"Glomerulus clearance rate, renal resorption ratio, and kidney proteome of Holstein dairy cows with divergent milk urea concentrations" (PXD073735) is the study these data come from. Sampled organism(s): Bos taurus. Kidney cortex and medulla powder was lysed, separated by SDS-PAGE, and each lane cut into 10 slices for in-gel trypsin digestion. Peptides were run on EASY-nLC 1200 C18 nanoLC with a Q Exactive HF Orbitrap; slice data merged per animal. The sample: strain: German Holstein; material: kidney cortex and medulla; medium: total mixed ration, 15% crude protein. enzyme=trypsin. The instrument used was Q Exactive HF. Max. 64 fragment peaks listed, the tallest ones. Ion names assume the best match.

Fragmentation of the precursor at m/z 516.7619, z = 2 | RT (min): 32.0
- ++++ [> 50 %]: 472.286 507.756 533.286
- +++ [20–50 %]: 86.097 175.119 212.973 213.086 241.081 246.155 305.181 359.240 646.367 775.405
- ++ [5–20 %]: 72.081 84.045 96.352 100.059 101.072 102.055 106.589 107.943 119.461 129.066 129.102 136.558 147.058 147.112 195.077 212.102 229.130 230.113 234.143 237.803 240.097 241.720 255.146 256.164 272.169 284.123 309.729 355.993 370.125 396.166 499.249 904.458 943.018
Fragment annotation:
84.045	Imm-E-H2O
86.097	Imm-L/I
101.072	a1
102.055	Imm-E
175.119	y1
229.130	y2-NH3
230.113	a2
240.097	b2-H2O
241.081	b2-NH3
246.155	y2
359.240	y3
370.125	b3-NH3
507.756	precursor-H2O^2
533.286	y4
646.367	y5
775.405	y6
904.458	y7
Peptide matches:
- QEELC[+71.0371]LAR: 0.99
Modified residues: propionamide on C5; Chemical formula: C42H73N13O15S; Monoisotopic mass: 1031.5070 Da; Mass error: +2.2 ppm; Matched intensity: 58%; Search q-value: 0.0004